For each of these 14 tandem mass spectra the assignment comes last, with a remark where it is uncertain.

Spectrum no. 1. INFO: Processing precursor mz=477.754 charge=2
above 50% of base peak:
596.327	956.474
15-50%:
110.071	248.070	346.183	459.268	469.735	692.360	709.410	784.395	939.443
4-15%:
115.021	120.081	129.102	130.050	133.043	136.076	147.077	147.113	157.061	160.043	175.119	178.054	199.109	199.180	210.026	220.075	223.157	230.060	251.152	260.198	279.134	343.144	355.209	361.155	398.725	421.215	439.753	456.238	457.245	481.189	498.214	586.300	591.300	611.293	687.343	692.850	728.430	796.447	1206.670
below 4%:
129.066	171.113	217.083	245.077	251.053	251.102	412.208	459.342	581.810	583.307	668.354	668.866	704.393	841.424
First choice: LGPTEGRPQ - 90%
From protein: Small ribosomal subunit protein uS12m (MRPS12, O15235)
Protein positions: 49-57
Precursor neutral mass: 953.493 Da
Labelled peaks: 147.08 is y1 | 457.25 is y4 | 586.30 is y5 | 687.34 is y6 | 784.40 is y7 | 841.42 is y8 | 421.22 is y8++ | 171.11 is b2 | 129.07 is y1-H2O | 130.05 is y1-NH3 | 412.21 is y8-H2O++

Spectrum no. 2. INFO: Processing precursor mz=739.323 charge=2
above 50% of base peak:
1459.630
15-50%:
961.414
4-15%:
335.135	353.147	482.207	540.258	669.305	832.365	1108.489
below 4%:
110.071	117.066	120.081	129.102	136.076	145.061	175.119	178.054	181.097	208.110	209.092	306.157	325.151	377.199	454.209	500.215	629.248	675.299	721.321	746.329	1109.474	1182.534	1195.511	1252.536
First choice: QPGSFEYEYAMR - 99%
From protein: Non-POU domain-containing octamer-binding protein (NONO, Q15233)
Protein positions: 259-270
Precursor neutral mass: 1476.631 Da
Labelled peaks: 175.12 is y1 | 306.16 is y2 | 377.20 is y3 | 540.26 is y4 | 669.31 is y5 | 832.37 is y6 | 961.41 is y7 | 1108.49 is y8 | 1195.51 is y9 | 1252.54 is y10 | 675.30 is y11++ | 208.11 is b2-H2O | 209.09 is b2-NH3 | 353.15 is b4-NH3 | 500.22 is b5-NH3 | 629.25 is b6-NH3 | 120.08 is imm(F) | 136.08 is imm(Y)

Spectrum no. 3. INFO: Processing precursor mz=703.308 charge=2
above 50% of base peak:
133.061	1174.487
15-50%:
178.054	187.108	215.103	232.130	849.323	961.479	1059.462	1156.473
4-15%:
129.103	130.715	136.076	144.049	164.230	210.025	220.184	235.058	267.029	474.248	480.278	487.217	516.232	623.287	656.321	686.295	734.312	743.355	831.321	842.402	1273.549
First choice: GGSDDSSKDPIDVN - 85%
From protein: Poly [ADP-ribose] polymerase 1 (PARP1, P09874)
Protein positions: 780-793
Precursor neutral mass: 1404.601 Da
Labelled peaks: 133.06 is y1 | 232.13 is y2 | 849.32 is b9 | 1059.46 is b11 | 1174.49 is b12 | 1273.55 is b13 | 215.10 is y2-NH3 | 1156.47 is b12-H2O

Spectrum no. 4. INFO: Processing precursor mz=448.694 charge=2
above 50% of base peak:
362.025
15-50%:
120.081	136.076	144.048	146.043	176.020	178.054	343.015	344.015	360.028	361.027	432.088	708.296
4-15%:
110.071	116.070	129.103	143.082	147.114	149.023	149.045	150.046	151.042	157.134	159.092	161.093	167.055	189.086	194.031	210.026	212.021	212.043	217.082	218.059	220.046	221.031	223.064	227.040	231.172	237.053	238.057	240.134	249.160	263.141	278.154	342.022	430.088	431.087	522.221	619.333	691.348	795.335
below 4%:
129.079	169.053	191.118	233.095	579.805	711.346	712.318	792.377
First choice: TSWEDMK - 80%
Precursor neutral mass: 895.373 Da
Labelled peaks: 147.11 is y1 | 278.15 is y2 | 522.22 is y4 | 708.30 is y5 | 795.34 is y6 | 189.09 is b2 | 129.10 is y1-H2O | 161.09 is a2 | 159.09 is imm(W)

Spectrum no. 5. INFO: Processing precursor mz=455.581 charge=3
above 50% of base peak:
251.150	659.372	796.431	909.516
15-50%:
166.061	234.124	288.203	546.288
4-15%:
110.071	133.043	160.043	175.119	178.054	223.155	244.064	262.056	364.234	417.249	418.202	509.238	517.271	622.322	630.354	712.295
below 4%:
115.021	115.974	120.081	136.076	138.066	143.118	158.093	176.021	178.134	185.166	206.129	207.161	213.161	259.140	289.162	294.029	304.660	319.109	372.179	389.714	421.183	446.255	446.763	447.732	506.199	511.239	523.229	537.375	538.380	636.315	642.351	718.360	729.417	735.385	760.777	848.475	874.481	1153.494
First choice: QEHQIVLVEGGR - 90%
From protein: Small ribosomal subunit protein uS12m (MRPS12, O15235)
Protein positions: 103-114
Precursor neutral mass: 1363.721 Da
Labelled peaks: 175.12 is y1 | 289.16 is y3 | 418.20 is y4 | 517.27 is y5 | 259.14 is y5++ | 630.35 is y6 | 729.42 is y7 | 523.23 is b4 | 636.32 is b5 | 735.39 is b6 | 848.48 is b7 | 158.09 is y1-NH3 | 506.20 is b4-NH3 | 718.36 is b6-NH3 | 110.07 is imm(H)

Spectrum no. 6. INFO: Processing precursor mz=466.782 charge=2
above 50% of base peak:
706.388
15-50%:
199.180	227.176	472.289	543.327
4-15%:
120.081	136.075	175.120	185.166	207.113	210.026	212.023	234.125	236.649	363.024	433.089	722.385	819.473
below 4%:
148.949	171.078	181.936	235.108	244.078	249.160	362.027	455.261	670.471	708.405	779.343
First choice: LLYAPSLR - 99%
From protein: ATP-dependent RNA helicase DHX30 (DHX30, Q7L2E3)
Protein positions: 966-973
Precursor neutral mass: 931.549 Da
Labelled peaks: 175.12 is y1 | 472.29 is y4 | 236.65 is y4++ | 543.33 is y5 | 706.39 is y6 | 819.47 is y7 | 227.18 is b2 | 455.26 is y4-NH3 | 199.18 is a2 | 207.11 is int YA-CO | 235.11 is int YA | 136.08 is imm(Y)

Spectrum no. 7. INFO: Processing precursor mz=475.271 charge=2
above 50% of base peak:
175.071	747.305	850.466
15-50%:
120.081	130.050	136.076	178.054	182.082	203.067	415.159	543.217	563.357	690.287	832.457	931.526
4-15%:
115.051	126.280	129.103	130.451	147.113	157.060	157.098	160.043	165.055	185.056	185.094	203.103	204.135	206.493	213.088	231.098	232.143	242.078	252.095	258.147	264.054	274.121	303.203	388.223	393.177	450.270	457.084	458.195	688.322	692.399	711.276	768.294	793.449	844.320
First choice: VGTEIFVGK - 99%
From protein: Heterogeneous nuclear ribonucleoprotein Q (SYNCRIP, O60506)
Protein positions: 160-168
Precursor neutral mass: 948.527 Da
Labelled peaks: 147.11 is y1 | 204.14 is y2 | 303.20 is y3 | 450.27 is y4 | 563.36 is y5 | 692.40 is y6 | 793.45 is y7 | 850.47 is y8 | 157.10 is b2 | 258.15 is b3 | 388.22 is y7-H2O++ | 832.46 is y8-H2O | 129.10 is a2 | 120.08 is imm(F)

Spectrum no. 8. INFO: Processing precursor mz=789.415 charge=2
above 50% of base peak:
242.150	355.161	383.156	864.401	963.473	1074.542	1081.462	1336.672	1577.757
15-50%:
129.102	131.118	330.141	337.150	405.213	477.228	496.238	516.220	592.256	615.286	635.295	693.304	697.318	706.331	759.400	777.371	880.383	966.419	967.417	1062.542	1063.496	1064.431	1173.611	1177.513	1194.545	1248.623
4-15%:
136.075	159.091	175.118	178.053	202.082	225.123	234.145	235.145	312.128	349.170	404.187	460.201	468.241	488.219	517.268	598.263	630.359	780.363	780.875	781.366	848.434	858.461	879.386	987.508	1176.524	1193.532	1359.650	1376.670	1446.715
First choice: LQYVSEVEIINDR - 99%
From protein: Protein LSM12 (LSM12, Q3MHD2)
Protein positions: 60-72
Precursor neutral mass: 1576.815 Da
Labelled peaks: 175.12 is y1 | 404.19 is y3 | 517.27 is y4 | 630.36 is y5 | 759.40 is y6 | 858.46 is y7 | 987.51 is y8 | 1074.54 is y9 | 1173.61 is y10 | 1336.67 is y11 | 242.15 is b2 | 405.21 is b3 | 1446.72 is y12-H2O | 225.12 is b2-NH3 | 136.08 is imm(Y)

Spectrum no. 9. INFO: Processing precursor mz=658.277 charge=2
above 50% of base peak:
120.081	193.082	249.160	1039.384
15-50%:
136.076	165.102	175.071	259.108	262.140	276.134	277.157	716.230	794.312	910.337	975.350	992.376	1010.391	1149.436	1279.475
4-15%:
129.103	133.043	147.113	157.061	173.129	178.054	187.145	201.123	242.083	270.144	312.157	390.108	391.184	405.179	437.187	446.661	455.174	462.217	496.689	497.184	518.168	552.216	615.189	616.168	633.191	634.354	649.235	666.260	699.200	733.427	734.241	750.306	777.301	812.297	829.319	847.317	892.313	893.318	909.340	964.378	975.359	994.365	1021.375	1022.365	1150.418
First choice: YIC(cam)DNQDTISS - 99%
From protein: Albumin (ALB, P02769)
Protein positions: 286-296
Precursor neutral mass: 1314.539 Da
Labelled peaks: 193.08 is y2 | 1039.38 is y9 | 277.16 is b2 | 437.19 is b3 | 552.22 is b4 | 666.26 is b5 | 794.31 is b6 | 909.34 is b7 | 1010.39 is b8 | 175.07 is y2-H2O | 1021.38 is y9-H2O | 1022.37 is y9-NH3 | 649.24 is b5-NH3 | 777.30 is b6-NH3 | 892.31 is b7-NH3 | 992.38 is b8-H2O | 249.16 is a2 | 173.13 is int IS-CO | 201.12 is int IS | 390.11 is int C(cam)DN | 518.17 is int C(cam)DNQ | 133.04 is imm(C(cam)) | 136.08 is imm(Y) | 893.32 is b7-NH3 isotope

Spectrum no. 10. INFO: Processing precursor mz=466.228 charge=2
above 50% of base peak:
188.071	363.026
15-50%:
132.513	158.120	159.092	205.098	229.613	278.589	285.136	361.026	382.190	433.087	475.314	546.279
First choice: no reliable match
Precursor neutral mass: 930.441 Da

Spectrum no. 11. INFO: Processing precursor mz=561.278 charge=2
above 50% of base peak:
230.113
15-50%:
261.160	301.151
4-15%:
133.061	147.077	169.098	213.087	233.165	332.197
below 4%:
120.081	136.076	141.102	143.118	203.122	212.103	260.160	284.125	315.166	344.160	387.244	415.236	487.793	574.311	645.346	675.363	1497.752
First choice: AAGNYAWVNR - 60%
Precursor neutral mass: 1120.541 Da
Labelled peaks: 574.31 is y4 | 645.35 is y5 | 136.08 is imm(Y)

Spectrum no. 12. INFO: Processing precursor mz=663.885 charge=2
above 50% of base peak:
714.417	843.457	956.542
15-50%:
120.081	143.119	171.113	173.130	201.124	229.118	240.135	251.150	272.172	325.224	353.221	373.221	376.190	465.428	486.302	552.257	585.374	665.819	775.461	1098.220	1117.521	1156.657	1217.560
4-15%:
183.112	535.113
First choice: AVSLLEEVITPR - 99%
From protein: RNA cytidine acetyltransferase (NAT10, Q9H0A0)
Protein positions: 677-688
Precursor neutral mass: 1325.755 Da
Labelled peaks: 272.17 is y2 | 373.22 is y3 | 486.30 is y4 | 585.37 is y5 | 714.42 is y6 | 843.46 is y7 | 956.54 is y8 | 1156.66 is y10 | 171.11 is b2 | 240.14 is b3-H2O | 353.22 is b4-H2O | 143.12 is a2 | 173.13 is int SL-CO | 183.11 is int SL-H2O | 201.12 is int SL | 229.12 is int EV

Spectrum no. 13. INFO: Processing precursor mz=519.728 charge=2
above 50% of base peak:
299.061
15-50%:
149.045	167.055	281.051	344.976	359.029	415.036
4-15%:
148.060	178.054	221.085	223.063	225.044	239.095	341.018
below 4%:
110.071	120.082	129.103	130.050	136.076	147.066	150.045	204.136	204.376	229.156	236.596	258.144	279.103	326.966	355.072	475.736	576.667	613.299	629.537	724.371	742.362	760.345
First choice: EKLEMEME - 35%
Precursor neutral mass: 1037.441 Da
Labelled peaks: 148.06 is y1 | 279.10 is y2 | 258.14 is b2 | 760.35 is b6 | 130.05 is y1-H2O | 613.30 is b5-H2O

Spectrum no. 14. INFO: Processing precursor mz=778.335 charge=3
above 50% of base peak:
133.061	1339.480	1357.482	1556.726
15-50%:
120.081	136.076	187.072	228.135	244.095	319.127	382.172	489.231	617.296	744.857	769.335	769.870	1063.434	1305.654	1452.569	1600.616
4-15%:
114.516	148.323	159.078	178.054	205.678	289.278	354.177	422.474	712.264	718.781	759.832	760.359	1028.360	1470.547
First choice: HDSEQDNSDNNTIFVQGLGEN - 90%
From protein: RNA-binding protein FUS (FUS, P35637)
Protein positions: 275-295
Precursor neutral mass: 2331.983 Da
Labelled peaks: 133.06 is y1 | 319.13 is y3 | 489.23 is y5 | 617.30 is y6 | 1305.65 is y12 | 712.26 is b6 | 1028.36 is b9 | 1357.48 is b12 | 1470.55 is b13 | 244.10 is y2-H2O | 1339.48 is b12-H2O | 1452.57 is b13-H2O | 1600.62 is b14-NH3 | 159.08 is int GE-CO | 187.07 is int GE | 228.14 is int VQ | 120.08 is imm(F)

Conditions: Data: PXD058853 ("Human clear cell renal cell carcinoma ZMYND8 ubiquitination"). Species of origin: Homo sapiens. The digesting enzyme was trypsin. Measurements were performed with LTQ Orbitrap Elite as the instrument. The peak lists were processed by MaxQuant, which moves fragments of known charge to their 1+ m/z.